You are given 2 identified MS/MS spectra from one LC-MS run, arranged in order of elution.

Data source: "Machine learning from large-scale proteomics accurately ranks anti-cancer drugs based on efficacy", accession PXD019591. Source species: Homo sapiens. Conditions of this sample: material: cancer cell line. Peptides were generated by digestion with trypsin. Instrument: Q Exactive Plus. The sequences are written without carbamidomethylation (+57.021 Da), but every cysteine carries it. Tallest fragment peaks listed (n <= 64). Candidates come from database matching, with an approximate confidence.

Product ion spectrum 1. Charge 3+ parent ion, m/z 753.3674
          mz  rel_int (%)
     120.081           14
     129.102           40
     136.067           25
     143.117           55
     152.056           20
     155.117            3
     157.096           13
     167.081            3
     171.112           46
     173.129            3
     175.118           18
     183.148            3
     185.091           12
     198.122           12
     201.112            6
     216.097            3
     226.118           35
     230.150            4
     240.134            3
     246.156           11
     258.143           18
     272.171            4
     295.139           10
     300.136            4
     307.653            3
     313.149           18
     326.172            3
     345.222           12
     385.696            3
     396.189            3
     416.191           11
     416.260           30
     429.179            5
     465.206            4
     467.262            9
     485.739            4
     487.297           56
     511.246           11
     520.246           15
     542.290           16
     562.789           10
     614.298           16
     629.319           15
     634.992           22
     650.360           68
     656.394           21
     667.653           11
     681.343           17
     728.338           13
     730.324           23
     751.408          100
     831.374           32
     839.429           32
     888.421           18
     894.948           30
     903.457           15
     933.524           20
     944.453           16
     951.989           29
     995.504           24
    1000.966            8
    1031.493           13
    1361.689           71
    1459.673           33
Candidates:
- AVSPQSTKPMAES(+79.97)ITYAAVAR: 0.85
- AVSPQSTKPMAESIT(+79.97)YAAVAR: 0.15
Precursor error: -0.4 ppm
Bond coverage: 12 of 20
Protein match: Leukocyte-associated immunoglobulin-like receptor 1 (LAIR1, Q6GTX8)
Protein positions: 266-286
Peak assignments, taking the likeliest candidate: 175.118 [y1] | 246.156 [y2] | 345.222 [y3] | 416.260 [y4] | 487.297 [y5] | 650.360 [y6] | 751.408 [y7] | 1031.493 [y9] | 1459.673 [y13] | 730.324 [y13²⁺] | 888.421 [y16²⁺] | 1000.966 [y18²⁺] | 667.653 [y18³⁺] | 171.112 [b2] | 258.143 [b3] | 614.298 [b12²⁺] | 933.524 [y9-H3PO4] | 467.262 [y9-H3PO4²⁺] | 1361.689 [y13-H3PO4] | 681.343 [y13-H3PO4²⁺] | 839.429 [y16-H3PO4²⁺] | 903.457 [y17-H3PO4²⁺] | 951.989 [y18-H3PO4²⁺] | 995.504 [y19-H3PO4²⁺] | 240.134 [b3-H2O] | 143.117 [a2] | 230.150 [a3] | 157.096 [internal-SP-CO] | 167.081 [internal-SP-H2O] | 185.091 [internal-SP] | 198.122 [internal-PQ-CO] | 216.097 [internal-QS] | 226.118 [internal-PQ] | 295.139 [internal-SPQ-H2O] | 300.136 [internal-PMA] | 313.149 [internal-SPQ] | 429.179 [internal-PMAE] | 542.290 [internal-PQSTK]

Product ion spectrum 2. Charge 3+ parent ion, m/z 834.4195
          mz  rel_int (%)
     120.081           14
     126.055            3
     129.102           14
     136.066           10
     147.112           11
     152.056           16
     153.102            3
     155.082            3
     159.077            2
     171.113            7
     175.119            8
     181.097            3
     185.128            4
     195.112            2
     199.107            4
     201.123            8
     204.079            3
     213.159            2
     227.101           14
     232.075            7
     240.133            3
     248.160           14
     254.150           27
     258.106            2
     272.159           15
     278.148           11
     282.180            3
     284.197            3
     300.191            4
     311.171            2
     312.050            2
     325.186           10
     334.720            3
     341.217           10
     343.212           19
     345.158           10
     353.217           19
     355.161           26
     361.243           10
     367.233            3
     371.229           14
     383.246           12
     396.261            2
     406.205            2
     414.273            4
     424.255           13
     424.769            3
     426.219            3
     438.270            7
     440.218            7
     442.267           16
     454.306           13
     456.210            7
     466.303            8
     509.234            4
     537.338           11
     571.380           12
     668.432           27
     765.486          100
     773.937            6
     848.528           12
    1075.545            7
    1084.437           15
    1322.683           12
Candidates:
- ASLVALPEQTASEEET(+79.97)PPPLLTK: 0.98
Precursor error: +0.7 ppm
Bond coverage: 11 of 22
Protein match: Apoptotic chromatin condensation inducer in the nucleus (ACIN1, Q9UKV3)
Protein positions: 399-421
Peak assignments: 147.112 [y1] | 248.160 [y2] | 361.243 [y3] | 571.380 [y5] | 668.432 [y6] | 334.720 [y6²⁺] | 765.486 [y7] | 383.246 [y7²⁺] | 1075.545 [y9] | 159.077 [b2] | 272.159 [b3] | 371.229 [b4] | 442.267 [b5] | 129.102 [y1-H2O] | 848.528 [y8-H3PO4] | 424.769 [y8-H3PO4²⁺] | 1322.683 [y12-H3PO4] | 254.150 [b3-H2O] | 353.217 [b4-H2O] | 424.255 [b5-H2O] | 537.338 [b6-H2O] | 414.273 [a5] | 171.113 [internal-VA] | 185.128 [internal-AL] | 195.112 [internal-PP] | 199.107 [internal-PE-CO] | 201.123 [internal-SL] | 213.159 [internal-LV] | 227.101 [internal-PE] | 258.106 [internal-EQ] | 282.180 [internal-ALP] | 284.197 [internal-LVA] | 300.191 [internal-SLV] | 355.161 [internal-PEQ] | 456.210 [internal-PEQT]